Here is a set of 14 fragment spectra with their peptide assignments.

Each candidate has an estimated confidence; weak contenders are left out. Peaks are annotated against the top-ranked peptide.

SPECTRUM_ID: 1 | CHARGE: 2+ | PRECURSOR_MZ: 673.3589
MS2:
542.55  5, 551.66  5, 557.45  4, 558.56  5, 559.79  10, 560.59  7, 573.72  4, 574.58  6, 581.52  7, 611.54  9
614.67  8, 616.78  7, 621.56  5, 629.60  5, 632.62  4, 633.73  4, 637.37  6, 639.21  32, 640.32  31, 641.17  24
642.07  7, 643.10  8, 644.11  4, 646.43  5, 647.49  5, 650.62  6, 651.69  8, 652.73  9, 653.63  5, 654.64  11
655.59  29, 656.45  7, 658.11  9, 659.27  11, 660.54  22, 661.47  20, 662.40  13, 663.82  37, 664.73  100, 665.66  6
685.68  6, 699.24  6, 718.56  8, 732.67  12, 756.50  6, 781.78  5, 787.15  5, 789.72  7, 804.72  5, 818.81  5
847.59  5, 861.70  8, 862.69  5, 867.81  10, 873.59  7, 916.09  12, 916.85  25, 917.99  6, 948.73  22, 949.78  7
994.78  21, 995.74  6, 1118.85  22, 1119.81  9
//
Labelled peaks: 574.58 y5 | 732.67 y7 | 861.70 y8 | 948.73 y9 | 1118.85 y11 | 614.67 b6 | 685.68 b7 | 664.73 p-H2O²⁺ | 862.69 y8 13C | 949.78 y9 13C | 1119.81 y11 13C
Ranking: {"NIGLSEASANTIR": "confident"}
Theoretical neutral mass: 1344.6997 Da | Observed mass: 1344.703 Da

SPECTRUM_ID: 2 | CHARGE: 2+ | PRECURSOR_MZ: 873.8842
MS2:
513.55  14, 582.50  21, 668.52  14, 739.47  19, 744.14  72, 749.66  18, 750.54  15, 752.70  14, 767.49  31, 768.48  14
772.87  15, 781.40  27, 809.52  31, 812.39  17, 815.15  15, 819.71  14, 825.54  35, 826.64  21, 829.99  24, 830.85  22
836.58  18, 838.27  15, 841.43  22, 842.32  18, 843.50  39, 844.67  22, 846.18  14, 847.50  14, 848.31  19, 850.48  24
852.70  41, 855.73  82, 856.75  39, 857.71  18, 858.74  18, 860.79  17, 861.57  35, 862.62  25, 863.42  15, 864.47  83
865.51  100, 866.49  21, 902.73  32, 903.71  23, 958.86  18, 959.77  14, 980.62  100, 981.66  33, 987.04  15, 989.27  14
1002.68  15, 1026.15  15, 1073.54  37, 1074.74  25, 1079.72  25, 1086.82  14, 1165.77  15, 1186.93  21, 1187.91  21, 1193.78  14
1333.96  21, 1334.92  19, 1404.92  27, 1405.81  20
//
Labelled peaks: 582.50 y4 | 865.51 y7 | 980.62 y8 | 1079.72 y9 | 1193.78 y10 | 668.52 b5 | 767.49 b6 | 1165.77 b10 | 847.50 y7-H2O | 739.47 a6 | 866.49 y7 13C | 981.66 y8 13C
Ranking: {"YFDQNVDPSVEDYR": "probable"}
Theoretical neutral mass: 1745.7533 Da | Observed mass: 1745.754 Da

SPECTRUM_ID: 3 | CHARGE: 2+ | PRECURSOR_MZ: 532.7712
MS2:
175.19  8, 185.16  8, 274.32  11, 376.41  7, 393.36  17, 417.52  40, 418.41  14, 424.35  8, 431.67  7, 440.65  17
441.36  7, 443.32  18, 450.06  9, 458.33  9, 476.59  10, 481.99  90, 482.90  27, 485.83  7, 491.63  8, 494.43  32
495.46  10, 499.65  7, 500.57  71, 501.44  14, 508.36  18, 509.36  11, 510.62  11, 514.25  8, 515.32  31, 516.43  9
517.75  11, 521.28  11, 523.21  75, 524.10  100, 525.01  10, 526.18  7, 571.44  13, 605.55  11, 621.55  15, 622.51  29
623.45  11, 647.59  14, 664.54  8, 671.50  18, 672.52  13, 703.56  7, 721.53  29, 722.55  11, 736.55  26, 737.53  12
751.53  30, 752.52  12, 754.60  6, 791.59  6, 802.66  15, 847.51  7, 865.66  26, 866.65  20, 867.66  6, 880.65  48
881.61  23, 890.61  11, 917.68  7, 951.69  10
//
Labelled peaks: 175.19 y1 | 274.32 y2 | 494.43 y4 | 622.51 y5 | 751.53 y6 | 376.41 y6²⁺ | 880.65 y7 | 951.69 y8 | 476.59 y8²⁺ | 185.16 b2 | 443.32 b4 | 571.44 b5 | 791.59 b7 | 890.61 b8 | 524.10 p-H2O²⁺ | 495.46 y4 13C | 623.45 y5 13C | 752.52 y6 13C | 881.61 y7 13C
Ranking: {"LAEEQGYVR": "confident"}
Theoretical neutral mass: 1063.5298 Da | Observed mass: 1063.528 Da

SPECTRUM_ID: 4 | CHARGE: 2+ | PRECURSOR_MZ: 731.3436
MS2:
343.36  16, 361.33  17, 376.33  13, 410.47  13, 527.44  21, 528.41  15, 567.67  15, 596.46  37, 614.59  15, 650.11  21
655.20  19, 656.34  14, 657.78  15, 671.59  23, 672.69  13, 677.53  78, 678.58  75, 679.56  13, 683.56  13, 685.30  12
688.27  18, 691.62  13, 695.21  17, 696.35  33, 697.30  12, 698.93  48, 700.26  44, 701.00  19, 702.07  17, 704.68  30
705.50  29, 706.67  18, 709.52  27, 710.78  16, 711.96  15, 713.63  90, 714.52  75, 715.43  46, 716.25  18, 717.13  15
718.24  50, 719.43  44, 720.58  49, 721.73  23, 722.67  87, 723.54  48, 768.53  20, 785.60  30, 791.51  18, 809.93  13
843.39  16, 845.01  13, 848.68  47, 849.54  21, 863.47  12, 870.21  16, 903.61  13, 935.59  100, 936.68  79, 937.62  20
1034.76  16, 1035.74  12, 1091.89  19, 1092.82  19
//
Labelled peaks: 376.33 y3 | 677.53 y6 | 791.51 y7 | 848.68 y8 | 935.59 y9 | 1034.76 y10 | 527.44 b6 | 614.59 b7 | 671.59 b8 | 785.60 b9 | 410.47 b5-H2O | 768.53 b9-NH3 | 343.36 a4 | 722.67 p-H2O²⁺ | 672.69 b8 13C | 849.54 y8 13C | 1035.74 y10 13C
Ranking: {"GDVVGVSGNPGM[Oxidation]SNR": "confident"}
Theoretical neutral mass: 1460.6678 Da | Observed mass: 1460.673 Da

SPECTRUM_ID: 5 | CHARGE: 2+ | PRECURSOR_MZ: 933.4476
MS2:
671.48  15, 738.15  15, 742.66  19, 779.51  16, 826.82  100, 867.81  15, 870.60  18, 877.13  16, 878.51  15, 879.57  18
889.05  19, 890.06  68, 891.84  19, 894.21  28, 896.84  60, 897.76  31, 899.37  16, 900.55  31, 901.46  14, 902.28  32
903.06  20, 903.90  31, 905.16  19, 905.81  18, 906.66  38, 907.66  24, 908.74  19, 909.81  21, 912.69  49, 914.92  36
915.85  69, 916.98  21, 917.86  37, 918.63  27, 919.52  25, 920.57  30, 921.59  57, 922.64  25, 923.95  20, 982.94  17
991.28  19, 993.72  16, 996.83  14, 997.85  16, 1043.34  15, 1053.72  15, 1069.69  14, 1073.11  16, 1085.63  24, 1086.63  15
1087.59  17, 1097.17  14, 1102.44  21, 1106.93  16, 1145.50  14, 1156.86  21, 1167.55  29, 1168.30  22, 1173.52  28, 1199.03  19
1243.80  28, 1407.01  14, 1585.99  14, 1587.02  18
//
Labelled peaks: 671.48 y5 | 870.60 y7 | 1069.69 y9 | 877.13 y15²⁺ | 779.51 b7-H2O
Ranking: {"LQAFYSSQAQAYDAFR": "probable"}
Theoretical neutral mass: 1864.8744 Da | Observed mass: 1864.881 Da

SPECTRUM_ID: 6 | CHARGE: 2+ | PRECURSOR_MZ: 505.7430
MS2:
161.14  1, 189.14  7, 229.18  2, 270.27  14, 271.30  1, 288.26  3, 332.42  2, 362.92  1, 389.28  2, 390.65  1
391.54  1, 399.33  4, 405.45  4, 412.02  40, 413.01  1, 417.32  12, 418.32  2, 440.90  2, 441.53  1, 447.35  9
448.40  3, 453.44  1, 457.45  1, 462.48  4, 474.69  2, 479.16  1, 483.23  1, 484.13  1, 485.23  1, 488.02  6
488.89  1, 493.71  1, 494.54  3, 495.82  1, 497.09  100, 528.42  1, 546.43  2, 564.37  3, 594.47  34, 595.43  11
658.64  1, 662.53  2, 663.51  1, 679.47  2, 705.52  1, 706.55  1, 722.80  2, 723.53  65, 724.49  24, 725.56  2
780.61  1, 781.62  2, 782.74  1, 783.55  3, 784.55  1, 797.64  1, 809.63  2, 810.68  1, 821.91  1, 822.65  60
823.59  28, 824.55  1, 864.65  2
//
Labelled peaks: 332.42 y3 | 447.35 y4 | 594.47 y5 | 723.53 y6 | 822.65 y7 | 412.02 y7²⁺ | 462.48 y8²⁺ | 189.14 b2 | 288.26 b3 | 417.32 b4 | 564.37 b5 | 270.27 b3-H2O | 399.33 b4-H2O | 546.43 b5-H2O | 497.09 p-H2O²⁺ | 418.32 b4 13C | 448.40 y4 13C | 595.43 y5 13C | 724.49 y6 13C | 823.59 y7 13C
Ranking: {"STVEFDNAK": "confident"}
Theoretical neutral mass: 1009.4716 Da | Observed mass: 1009.471 Da

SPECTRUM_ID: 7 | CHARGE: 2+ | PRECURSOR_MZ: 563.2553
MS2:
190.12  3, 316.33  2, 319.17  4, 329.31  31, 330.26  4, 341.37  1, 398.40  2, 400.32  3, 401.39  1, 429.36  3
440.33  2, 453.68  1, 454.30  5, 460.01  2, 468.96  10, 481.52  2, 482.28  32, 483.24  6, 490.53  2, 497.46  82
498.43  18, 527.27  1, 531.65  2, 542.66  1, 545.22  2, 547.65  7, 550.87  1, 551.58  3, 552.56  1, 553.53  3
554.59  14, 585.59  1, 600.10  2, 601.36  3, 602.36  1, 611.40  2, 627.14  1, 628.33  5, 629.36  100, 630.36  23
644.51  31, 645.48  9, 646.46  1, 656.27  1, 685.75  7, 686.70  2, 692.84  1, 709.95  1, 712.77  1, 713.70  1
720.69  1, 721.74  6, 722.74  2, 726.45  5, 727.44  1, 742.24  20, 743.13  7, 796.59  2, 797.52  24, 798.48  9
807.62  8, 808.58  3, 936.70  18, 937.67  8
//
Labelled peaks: 329.31 y3 | 400.32 y4 | 497.46 y5 | 644.51 y6 | 807.62 y7 | 936.70 y8 | 468.96 y8²⁺ | 190.12 b1 | 319.17 b2 | 482.28 b3 | 629.36 b4 | 726.45 b5 | 797.52 b6 | 611.40 b4-H2O | 454.30 a3 | 601.36 a4 | 554.59 p-H2O²⁺ | 483.24 b3 13C | 498.43 y5 13C | 630.36 b4 13C | 645.48 y6 13C | 727.44 b5 13C | 798.48 b6 13C | 808.58 y7 13C | 937.67 y8 13C
Ranking: {"[Acetyl]-M[Oxidation]EYFPAPGR": "confident"}
Theoretical neutral mass: 1124.4961 Da | Observed mass: 1124.496 Da

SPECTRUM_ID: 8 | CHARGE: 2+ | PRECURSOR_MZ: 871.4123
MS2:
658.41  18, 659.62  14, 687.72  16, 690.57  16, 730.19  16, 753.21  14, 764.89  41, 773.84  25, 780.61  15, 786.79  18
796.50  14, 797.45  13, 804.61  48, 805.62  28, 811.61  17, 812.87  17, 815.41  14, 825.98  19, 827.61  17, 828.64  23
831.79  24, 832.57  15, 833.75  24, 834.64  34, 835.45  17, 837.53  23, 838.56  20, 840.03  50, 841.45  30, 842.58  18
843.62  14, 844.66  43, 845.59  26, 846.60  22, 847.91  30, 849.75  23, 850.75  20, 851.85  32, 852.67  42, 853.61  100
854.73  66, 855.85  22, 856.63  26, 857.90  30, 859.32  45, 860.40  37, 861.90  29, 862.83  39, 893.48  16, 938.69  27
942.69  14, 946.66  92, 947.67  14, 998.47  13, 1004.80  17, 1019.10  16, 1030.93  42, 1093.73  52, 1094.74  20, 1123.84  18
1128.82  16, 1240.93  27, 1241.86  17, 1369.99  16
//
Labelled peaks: 690.57 y7 | 804.61 y8 | 946.66 y10 | 1093.73 y11 | 1240.93 y12 | 796.50 b6 | 938.69 b8 | 862.83 p-H2O²⁺ | 805.62 y8 13C | 947.67 y10 13C | 1094.74 y11 13C | 1241.86 y12 13C
Ranking: {"KDEEFFAANASAQASR": "probable"}
Theoretical neutral mass: 1740.8067 Da | Observed mass: 1740.810 Da

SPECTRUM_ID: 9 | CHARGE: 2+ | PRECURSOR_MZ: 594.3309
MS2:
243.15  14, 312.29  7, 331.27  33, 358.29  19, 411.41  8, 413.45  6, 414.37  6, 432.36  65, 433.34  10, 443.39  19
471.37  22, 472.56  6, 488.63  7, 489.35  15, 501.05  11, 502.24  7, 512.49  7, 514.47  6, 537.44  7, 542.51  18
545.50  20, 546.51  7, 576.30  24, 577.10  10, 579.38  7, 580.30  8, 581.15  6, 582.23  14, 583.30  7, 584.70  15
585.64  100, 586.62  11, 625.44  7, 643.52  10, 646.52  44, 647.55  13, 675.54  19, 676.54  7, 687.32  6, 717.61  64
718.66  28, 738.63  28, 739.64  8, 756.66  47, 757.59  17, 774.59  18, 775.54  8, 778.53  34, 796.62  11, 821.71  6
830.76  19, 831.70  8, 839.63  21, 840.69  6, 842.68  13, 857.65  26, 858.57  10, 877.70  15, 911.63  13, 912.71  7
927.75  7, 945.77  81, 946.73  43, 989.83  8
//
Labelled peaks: 331.27 y3 | 432.36 y4 | 545.50 y5 | 646.52 y6 | 717.61 y7 | 830.76 y8 | 945.77 y9 | 358.29 b3 | 471.37 b4 | 542.51 b5 | 643.52 b6 | 756.66 b7 | 857.65 b8 | 414.37 y4-H2O | 927.75 y9-H2O | 625.44 b6-H2O | 738.63 b7-H2O | 839.63 b8-H2O | 443.39 a4 | 514.47 a5 | 585.64 p-H2O²⁺ | 433.34 y4 13C | 472.56 b4 13C | 546.51 y5 13C | 647.55 y6 13C | 718.66 y7 13C | 739.64 b7-H2O 13C | 757.59 b7 13C | 831.70 y8 13C | 840.69 b8-H2O 13C | 858.57 b8 13C | 946.73 y9 13C
Ranking: {"LEDIATLTPSK": "confident"}
Theoretical neutral mass: 1186.6445 Da | Observed mass: 1186.647 Da

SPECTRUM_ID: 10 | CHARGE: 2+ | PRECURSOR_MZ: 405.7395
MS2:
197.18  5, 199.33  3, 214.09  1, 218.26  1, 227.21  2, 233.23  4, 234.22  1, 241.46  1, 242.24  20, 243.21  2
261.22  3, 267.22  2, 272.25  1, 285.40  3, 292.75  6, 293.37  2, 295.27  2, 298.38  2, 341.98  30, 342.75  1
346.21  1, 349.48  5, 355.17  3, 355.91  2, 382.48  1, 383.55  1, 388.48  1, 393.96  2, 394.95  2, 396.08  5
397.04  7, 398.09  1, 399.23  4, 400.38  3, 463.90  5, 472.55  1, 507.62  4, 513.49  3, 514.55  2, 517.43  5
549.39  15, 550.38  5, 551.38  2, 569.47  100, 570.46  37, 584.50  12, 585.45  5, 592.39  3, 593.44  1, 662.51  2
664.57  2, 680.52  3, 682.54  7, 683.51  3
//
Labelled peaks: 569.47 y5 | 682.54 y6 | 341.98 y6²⁺ | 242.24 b3 | 517.43 b6-H2O | 570.46 y5 13C | 683.51 y6 13C
Ranking: {"GALPPVEK": "probable"}
Theoretical neutral mass: 809.4647 Da | Observed mass: 809.464 Da

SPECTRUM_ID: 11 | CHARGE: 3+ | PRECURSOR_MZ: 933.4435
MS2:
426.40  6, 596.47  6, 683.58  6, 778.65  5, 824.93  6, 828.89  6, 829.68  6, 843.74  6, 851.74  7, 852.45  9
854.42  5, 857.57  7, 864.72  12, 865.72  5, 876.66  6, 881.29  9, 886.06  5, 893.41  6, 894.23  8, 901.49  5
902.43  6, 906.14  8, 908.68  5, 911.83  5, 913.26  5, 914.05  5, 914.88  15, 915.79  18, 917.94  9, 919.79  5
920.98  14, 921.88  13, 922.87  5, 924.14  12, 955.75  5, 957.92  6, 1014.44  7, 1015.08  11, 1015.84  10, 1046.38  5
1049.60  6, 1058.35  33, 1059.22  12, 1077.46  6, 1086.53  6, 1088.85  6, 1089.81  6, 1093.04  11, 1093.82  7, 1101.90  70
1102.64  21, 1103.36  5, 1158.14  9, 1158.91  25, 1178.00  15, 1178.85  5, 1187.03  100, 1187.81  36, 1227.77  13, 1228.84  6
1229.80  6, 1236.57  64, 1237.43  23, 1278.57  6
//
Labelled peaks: 924.14 y8 | 864.72 y16²⁺ | 957.92 y18²⁺ | 1015.08 y19²⁺ | 1058.35 y20²⁺ | 1101.90 y21²⁺ | 1158.91 y22²⁺ | 1187.03 y23²⁺ | 1236.57 y24²⁺ | 426.40 b5 | 596.47 b7 | 683.58 b8 | 1093.04 y21-H2O²⁺ | 1178.00 y23-H2O²⁺ | 1227.77 y24-H2O²⁺ | 914.88 y17²⁺ or y27³⁺
Ranking: {"GVAVVGISSNSVATHPEDGPEMMAEDAK": "probable"}
Theoretical neutral mass: 2797.2899 Da | Observed mass: 2797.309 Da

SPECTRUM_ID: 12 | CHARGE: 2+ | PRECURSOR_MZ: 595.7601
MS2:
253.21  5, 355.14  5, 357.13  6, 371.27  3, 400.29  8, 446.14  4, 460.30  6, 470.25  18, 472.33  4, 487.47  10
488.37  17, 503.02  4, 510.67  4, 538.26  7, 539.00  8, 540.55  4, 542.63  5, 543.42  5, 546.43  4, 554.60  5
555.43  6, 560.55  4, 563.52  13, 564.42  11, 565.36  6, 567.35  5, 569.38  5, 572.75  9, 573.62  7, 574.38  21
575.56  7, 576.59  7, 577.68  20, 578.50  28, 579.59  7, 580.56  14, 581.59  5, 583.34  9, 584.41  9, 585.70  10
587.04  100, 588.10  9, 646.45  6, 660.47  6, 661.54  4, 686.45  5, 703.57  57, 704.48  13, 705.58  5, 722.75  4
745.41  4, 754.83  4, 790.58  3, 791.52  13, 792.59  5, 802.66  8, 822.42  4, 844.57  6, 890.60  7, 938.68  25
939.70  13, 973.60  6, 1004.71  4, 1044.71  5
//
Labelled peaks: 660.47 y6 | 791.52 y7 | 938.68 y8 | 253.21 b2 | 400.29 b3 | 844.57 b7 | 973.60 b8 | 487.47 b8²⁺ | 1044.71 b9 | 555.43 y5-H2O | 587.04 p-H2O²⁺ | 792.59 y7 13C | 939.70 y8 13C
Ranking: {"DHFMSPEEAK": "confident"}
Theoretical neutral mass: 1189.5074 Da | Observed mass: 1189.506 Da

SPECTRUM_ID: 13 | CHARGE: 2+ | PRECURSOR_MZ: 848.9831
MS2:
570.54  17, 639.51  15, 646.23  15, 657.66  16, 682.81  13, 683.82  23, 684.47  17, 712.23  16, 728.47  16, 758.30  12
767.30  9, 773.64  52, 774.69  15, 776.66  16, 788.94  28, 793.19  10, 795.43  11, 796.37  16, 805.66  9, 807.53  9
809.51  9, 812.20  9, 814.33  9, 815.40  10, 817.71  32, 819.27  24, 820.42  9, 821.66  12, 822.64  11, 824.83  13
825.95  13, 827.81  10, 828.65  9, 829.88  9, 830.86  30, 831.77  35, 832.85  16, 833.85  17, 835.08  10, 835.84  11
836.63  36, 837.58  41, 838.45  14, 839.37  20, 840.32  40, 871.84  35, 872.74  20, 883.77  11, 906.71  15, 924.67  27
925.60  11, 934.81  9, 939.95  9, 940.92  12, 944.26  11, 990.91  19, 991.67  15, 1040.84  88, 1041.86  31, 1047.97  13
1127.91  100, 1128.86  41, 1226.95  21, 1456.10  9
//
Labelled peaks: 773.64 y7 | 1040.84 y10 | 1127.91 y11 | 1226.95 y12 | 1456.10 y14 | 570.54 b5 | 657.66 b6 | 924.67 b9 | 639.51 b6-H2O | 836.63 b8-NH3 | 906.71 b9-H2O | 840.32 p-H2O²⁺ | 774.69 y7 13C | 925.60 b9 13C | 1041.86 y10 13C | 1128.86 y11 13C
Ranking: {"LQTQVSPVAPSVTTLR": "probable"}
Theoretical neutral mass: 1695.9519 Da | Observed mass: 1695.952 Da

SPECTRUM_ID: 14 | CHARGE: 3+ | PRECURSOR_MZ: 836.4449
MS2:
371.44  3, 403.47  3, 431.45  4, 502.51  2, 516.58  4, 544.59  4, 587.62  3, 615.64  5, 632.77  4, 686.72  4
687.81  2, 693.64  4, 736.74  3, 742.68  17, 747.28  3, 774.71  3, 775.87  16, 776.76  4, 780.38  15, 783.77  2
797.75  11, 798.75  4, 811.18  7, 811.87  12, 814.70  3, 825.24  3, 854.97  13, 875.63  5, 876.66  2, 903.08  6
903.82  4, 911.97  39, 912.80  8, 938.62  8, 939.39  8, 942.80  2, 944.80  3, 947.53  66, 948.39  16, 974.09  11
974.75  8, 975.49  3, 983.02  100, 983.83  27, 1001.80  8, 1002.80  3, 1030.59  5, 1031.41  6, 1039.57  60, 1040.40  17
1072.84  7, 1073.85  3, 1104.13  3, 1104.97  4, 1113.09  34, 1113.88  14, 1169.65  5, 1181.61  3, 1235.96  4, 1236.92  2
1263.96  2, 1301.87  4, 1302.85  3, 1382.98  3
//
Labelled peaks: 775.87 y15²⁺ | 811.18 y16²⁺ | 431.45 b4
Ranking: {"GLLFLAANSAGNDHALQHFGLAAAK": "probable"}
Theoretical neutral mass: 2506.3081 Da | Observed mass: 2506.313 Da

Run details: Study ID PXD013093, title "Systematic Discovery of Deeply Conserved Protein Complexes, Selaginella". The analysed material came from Selaginella moellendorffii. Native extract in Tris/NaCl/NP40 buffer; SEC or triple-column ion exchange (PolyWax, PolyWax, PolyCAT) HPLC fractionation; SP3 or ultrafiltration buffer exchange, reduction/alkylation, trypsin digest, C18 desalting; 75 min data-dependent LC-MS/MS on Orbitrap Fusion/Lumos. The peptides come from proteins digested with trypsin. The data come from Orbitrap Fusion Lumos. The fragment scans are low resolution (about ±0.5 m/z).